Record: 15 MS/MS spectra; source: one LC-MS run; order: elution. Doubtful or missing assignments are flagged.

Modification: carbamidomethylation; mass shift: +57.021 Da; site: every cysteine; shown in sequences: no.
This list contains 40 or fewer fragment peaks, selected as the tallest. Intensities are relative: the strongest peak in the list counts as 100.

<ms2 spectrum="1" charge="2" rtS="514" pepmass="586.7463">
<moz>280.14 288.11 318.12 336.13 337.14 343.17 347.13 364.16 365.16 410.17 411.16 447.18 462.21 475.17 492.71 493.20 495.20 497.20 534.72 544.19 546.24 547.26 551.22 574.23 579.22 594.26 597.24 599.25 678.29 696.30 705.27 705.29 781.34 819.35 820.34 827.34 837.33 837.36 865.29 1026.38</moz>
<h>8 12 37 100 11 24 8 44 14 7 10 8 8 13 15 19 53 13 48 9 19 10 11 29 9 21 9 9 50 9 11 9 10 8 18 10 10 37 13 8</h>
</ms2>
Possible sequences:
1) S[Dehydrated]EHGWVMCGK (50%)
2) SE[Dehydrated]HGWVMCGK (40%)
Localization is not certain.
What each peak is for the leading candidate: 318.12 is b3-H2O | 336.13 is b3 | 343.17 is internal GWV | 347.13 is y3-NH3 | 364.16 is y3 | 495.20 is y4 | 551.22 is a5 | 579.22 is b5 | 594.26 is y5 | 678.29 is b6 | 820.34 is y7-NH3 | 837.36 is y7 | 1026.38 is b9

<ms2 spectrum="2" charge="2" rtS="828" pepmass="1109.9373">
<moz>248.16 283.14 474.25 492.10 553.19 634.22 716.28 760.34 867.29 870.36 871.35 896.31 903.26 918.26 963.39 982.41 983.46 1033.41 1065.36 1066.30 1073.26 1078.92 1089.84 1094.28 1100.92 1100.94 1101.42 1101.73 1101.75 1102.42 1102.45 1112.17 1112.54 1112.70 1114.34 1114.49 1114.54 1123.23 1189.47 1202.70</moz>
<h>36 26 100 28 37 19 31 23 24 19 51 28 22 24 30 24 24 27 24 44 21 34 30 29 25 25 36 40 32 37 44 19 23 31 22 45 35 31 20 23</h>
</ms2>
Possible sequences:
1) YFYVCHYCHEGNDPETK (50%)
What each peak is: 248.16 is y2 | 283.14 is a2 | 474.25 is y4 | 760.34 is y7 | 870.36 is b6 | 1033.41 is b7 | 1100.94 is precursor-H2O 2+ | 1101.42 is precursor-NH3 2+

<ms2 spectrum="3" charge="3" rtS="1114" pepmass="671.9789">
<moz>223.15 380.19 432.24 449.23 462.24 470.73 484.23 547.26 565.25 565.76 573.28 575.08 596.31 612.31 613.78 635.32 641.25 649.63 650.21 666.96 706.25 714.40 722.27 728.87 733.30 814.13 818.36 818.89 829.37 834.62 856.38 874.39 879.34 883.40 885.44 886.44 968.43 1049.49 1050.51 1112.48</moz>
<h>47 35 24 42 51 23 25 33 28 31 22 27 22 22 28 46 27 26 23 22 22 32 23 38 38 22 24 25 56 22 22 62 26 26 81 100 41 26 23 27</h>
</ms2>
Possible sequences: no confident match

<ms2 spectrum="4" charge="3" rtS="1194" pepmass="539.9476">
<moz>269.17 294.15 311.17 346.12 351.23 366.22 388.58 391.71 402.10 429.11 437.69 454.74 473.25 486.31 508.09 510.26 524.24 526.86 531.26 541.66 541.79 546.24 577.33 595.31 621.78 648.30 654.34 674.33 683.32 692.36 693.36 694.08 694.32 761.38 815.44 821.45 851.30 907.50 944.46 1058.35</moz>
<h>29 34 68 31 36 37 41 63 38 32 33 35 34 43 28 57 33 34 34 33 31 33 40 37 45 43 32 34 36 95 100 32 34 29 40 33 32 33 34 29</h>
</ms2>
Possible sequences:
1) PNVVEATSKPGLYDK (80%)
What each peak is: 311.17 is b3 | 595.31 is y5 | 654.34 is y12 2+ | 692.36 is y6 | 693.36 is b7-H2O

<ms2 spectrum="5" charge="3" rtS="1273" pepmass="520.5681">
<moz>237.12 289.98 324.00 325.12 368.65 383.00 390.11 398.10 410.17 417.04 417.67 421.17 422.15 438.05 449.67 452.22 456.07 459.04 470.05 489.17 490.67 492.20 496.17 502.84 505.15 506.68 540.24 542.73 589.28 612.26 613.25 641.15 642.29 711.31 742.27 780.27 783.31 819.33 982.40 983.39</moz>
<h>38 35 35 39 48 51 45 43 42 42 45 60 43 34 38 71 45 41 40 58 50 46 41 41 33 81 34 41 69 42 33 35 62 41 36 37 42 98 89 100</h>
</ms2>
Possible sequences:
1) YLISTYDDHYNR (70%)
What each peak is: 410.17 is y6 2+ | 589.28 is y4 | 642.29 is y10 2+ | 819.33 is y6 | 982.40 is y7

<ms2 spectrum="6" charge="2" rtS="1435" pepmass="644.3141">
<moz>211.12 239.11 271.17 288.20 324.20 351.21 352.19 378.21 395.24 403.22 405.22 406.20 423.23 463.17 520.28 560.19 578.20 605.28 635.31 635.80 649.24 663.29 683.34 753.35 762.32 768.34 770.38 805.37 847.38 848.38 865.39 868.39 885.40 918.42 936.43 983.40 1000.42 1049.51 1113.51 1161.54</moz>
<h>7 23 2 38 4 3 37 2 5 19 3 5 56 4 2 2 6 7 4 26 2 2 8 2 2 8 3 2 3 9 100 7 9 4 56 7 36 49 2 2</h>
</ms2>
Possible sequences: unassigned

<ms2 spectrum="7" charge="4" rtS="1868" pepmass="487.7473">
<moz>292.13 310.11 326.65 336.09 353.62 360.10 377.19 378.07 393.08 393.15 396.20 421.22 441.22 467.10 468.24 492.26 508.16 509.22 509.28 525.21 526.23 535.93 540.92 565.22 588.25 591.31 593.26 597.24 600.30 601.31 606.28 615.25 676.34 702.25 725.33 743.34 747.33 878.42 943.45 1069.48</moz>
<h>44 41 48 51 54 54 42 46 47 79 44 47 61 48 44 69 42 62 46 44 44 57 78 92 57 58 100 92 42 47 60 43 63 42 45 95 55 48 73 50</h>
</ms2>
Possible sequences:
1) LTIHSGPEGLSIHDGTWK (60%)
What each peak is: 591.31 is b6-H2O | 601.31 is b17 3+ | 606.28 is y5 | 725.33 is y6-H2O | 743.34 is y6 | 943.45 is y8

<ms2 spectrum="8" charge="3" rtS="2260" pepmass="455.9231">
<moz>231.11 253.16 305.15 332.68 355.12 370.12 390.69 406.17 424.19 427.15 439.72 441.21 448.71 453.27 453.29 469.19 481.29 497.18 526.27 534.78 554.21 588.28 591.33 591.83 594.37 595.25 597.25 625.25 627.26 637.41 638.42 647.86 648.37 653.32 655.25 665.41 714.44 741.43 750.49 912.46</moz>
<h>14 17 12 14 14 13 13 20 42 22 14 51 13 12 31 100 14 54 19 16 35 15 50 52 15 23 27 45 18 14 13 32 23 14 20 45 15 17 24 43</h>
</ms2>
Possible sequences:
1) ALLRPNLFHER (99%)
What each peak is: 424.19 is y3-NH3 | 441.21 is y3 | 526.27 is y8-NH3 2+ | 534.78 is y8 2+ | 588.28 is y4 | 591.33 is y9 2+ | 591.83 is y9 2+ isotope | 637.41 is a6 | 647.86 is y10 2+ | 648.37 is b6-NH3 | 665.41 is b6 | 912.46 is y7

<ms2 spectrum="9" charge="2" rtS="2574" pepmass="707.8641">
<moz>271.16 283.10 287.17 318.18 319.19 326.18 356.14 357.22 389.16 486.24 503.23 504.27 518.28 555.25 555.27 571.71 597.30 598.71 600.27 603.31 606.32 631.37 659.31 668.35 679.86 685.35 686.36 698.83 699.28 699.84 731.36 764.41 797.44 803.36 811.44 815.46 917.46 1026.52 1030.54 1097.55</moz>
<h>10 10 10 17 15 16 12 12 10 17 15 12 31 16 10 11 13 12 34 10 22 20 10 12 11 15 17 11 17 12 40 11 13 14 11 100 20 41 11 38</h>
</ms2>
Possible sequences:
1) GFLAN[Ammonia-loss]NPSLTEIR (25%)
2) GFLANN[Ammonia-loss]PSLTEIR (15%)
Localization is not certain.
What each peak is for the leading candidate: 318.18 is b3 | 486.24 is b5 | 518.28 is y4 | 597.30 is y11-NH3 2+ | 600.27 is b6 | 631.37 is y5 | 797.44 is y7-H2O | 815.46 is y7 | 1026.52 is y9 | 1097.55 is y10

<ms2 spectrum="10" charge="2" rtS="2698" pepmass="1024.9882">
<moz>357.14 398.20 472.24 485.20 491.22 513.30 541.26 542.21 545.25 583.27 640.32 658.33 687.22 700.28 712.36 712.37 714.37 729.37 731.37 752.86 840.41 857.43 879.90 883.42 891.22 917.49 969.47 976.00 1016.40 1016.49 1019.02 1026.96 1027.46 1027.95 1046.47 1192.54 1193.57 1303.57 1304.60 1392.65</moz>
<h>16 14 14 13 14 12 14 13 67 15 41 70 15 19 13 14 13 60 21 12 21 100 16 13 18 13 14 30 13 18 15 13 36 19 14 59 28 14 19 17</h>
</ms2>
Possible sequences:
1) SVSEAALAQPQGPLGTDS[Phospho]LK (45%)
2) SVSEAALAQPQGPLGT[Phospho]DSLK (5%)
Localization is not certain.
What each peak is for the leading candidate: 542.21 is y4 | 545.25 is b6 | 640.32 is b7-H2O | 658.33 is b7 | 700.28 is y6 | 729.37 is b8 | 752.86 is y14 2+ | 857.43 is b9 | 976.00 is precursor-H3PO4 2+ | 1192.54 is y11 | 1303.57 is y12-NH3

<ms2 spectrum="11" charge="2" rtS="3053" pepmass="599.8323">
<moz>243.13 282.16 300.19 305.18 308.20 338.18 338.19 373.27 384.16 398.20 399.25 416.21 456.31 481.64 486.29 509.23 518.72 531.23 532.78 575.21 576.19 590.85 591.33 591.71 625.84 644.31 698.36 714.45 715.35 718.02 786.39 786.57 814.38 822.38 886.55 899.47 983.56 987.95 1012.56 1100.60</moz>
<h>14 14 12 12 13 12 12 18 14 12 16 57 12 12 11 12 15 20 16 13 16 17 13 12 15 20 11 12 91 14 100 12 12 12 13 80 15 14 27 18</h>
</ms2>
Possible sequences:
1) VSILAAIDE[Dehydrated]ASK (75%)
2) VSILAAIDEAS[Dehydrated]K (10%)
Localization is not certain.
What each peak is for the leading candidate: 300.19 is b3 | 305.18 is y3 | 398.20 is y4-H2O | 416.21 is y4 | 531.23 is y5 | 644.31 is y6 | 715.35 is y7 | 786.39 is y8 | 899.47 is y9 | 1012.56 is y10

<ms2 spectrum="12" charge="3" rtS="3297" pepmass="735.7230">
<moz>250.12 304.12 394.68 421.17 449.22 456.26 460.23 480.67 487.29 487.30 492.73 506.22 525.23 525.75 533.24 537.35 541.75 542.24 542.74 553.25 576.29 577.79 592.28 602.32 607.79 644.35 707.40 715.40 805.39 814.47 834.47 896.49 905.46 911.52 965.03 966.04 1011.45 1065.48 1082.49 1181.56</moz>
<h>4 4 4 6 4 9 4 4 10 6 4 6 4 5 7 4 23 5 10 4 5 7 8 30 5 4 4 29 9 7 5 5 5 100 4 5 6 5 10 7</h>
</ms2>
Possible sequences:
1) NYPEGHK[Carbamyl]AAAVLPVLDLAQR (30%)
2) [Carbamyl]-NYPEGHKAAAVLPVLDLAQR (5%)
Localization is not certain.
What each peak is for the leading candidate: 250.12 is a2 | 456.26 is y8 2+ | 487.29 is y4 | 533.24 is b10-NH3 2+ | 541.75 is b10 2+ | 592.28 is internal PEGHK[Carbamyl] | 602.32 is y5 | 715.40 is y6 | 814.47 is y7 | 911.52 is y8 | 1011.45 is b9 | 1065.48 is b10-NH3 | 1082.49 is b10 | 1181.56 is b11

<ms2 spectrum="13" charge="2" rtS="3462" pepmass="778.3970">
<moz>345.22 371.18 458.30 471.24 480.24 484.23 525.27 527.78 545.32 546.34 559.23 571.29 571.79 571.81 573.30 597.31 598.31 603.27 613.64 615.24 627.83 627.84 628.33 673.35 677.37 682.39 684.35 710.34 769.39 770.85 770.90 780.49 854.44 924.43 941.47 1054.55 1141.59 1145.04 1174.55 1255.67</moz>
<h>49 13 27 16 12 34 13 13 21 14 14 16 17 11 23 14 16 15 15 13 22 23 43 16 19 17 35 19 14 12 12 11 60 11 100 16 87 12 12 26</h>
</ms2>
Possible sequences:
1) DSVISLSGDHSIIGR (99%)
What each peak is: 345.22 is y3 | 458.30 is y4 | 471.24 is y9 2+ | 484.23 is b5-H2O | 527.78 is y10 2+ | 571.29 is y11 2+ | 571.79 is y11 2+ isotope | 597.31 is b6-H2O | 627.84 is y12 2+ | 677.37 is y13 2+ | 682.39 is y6 | 684.35 is b7-H2O | 769.39 is precursor-H2O 2+ | 854.44 is y8 | 924.43 is y9-NH3 | 941.47 is y9 | 1054.55 is y10 | 1141.59 is y11

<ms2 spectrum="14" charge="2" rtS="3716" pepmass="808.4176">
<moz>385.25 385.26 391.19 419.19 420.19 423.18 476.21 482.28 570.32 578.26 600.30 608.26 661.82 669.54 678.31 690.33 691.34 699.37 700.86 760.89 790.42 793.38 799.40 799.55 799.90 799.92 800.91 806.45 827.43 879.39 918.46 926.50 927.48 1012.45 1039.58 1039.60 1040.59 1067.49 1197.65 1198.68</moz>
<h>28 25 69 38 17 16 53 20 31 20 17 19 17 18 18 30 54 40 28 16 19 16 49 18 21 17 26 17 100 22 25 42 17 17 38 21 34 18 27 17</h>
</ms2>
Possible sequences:
1) PTGYGTLVQEGGAPIR (90%)
What each peak is: 385.26 is y3 | 391.19 is a4 | 419.19 is b4 | 476.21 is b5 | 570.32 is y6 | 690.33 is b7 | 699.37 is y7 | 700.86 is y14-NH3 2+ | 799.40 is precursor-H2O 2+ | 799.92 is precursor-NH3 2+ | 827.43 is y8 | 926.50 is y9 | 1039.60 is y10 | 1197.65 is y12

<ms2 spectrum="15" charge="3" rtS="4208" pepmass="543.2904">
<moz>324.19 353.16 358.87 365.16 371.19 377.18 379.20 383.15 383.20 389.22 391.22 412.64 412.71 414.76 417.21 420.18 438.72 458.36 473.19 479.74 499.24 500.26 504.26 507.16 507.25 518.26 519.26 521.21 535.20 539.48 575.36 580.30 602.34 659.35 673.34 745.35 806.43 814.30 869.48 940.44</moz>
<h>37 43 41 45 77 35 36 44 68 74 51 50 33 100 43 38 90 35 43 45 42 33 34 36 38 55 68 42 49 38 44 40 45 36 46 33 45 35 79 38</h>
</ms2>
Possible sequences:
1) LFQELQPLYLNLH (65%)
What each peak is: 383.20 is y3 | 389.22 is b3 | 500.26 is b4-H2O | 518.26 is b4 | 659.35 is y5 | 869.48 is y7

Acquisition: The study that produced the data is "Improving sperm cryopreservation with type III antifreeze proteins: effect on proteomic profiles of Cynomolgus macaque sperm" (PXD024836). The study asks how antifreeze protein III (AFP III) protects cynomolgus macaque sperm during cryopreservation. Sperm proteomes of three groups were compared: fresh sperm, sperm frozen-thawed without AFP III, and sperm frozen-thawed with 0.1 µg/ml AFP III. The sample: organism: Macaca fascicularis; material: sperm. Enzyme: trypsin. MS/MS acquired on timsTOF Pro.